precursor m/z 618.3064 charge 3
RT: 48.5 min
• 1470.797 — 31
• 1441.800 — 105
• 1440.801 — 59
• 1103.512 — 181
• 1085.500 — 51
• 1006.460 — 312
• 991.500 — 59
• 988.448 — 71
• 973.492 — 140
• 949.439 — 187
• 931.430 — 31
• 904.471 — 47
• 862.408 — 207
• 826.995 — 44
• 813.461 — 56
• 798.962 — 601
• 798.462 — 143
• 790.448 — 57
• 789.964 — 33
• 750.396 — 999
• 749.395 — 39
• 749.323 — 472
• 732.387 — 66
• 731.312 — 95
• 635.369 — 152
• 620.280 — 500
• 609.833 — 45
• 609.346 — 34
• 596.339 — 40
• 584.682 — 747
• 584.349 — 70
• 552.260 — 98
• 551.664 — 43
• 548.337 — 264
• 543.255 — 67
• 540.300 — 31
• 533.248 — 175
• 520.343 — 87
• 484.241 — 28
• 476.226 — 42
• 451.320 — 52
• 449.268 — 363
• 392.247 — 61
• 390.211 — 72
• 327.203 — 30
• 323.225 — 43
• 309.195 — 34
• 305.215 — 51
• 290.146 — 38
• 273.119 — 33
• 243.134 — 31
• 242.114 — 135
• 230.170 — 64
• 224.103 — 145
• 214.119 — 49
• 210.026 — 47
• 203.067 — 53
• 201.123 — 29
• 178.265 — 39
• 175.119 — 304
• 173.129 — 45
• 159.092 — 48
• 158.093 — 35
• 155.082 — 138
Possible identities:
1. [TMTpro]-SGVSDPGSLESGWDR: very strong, 99%
Modifications: a TMTpro tag on the N-terminus
Elemental formula: C72[13C]7H122N20[15N]2O29
Matched intensity: 69%
Backbone bonds with an ion: 14 of 14
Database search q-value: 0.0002
Protein: Complex I assembly factor TIMMDC1, mitochondrial (Timmdc1, Q8BUY5)
Protein positions: 43-57
Species: Mus musculus
Order not shown by the fragments: none
Peaks accounted for: y1 = 175.119, y2 = 290.146, y3 = 476.226, y4 = 533.248, y5 = 620.280, y6 = 749.323, y7 = 862.408, y8 = 949.439, y9 = 1006.460, y10 = 1103.512, y10^2+ = 552.260, b1 = 392.247, b2 = 449.268, b3 = 548.337, b4 = 635.369, b5 = 750.396, b7 = 904.471, b8 = 991.500, y1-NH3 = 158.093, y2-NH3 = 273.119, y6-H2O = 731.312, y8-H2O = 931.430, y9-H2O = 988.448, y10-H2O = 1085.500, y10-H2O^2+ = 543.255, b5-H2O = 732.387, b8-H2O = 973.492, a3 = 520.343, internal-PG = 155.082, internal-SL-CO = 173.129, internal-SL = 201.123, internal-SD = 203.067, internal-PGS-H2O = 224.103, internal-PGS = 242.114, internal-LE = 243.134, internal-PGSLE = 484.241, imm W = 159.092, whole tag = 305.215

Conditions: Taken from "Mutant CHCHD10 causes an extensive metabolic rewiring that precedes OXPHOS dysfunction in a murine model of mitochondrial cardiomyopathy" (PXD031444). This sample is of Mus musculus origin. Sample details: material: heart. The enzyme used for digestion was trypsin. Instrument: Orbitrap Fusion Lumos (fragmentation by HCD).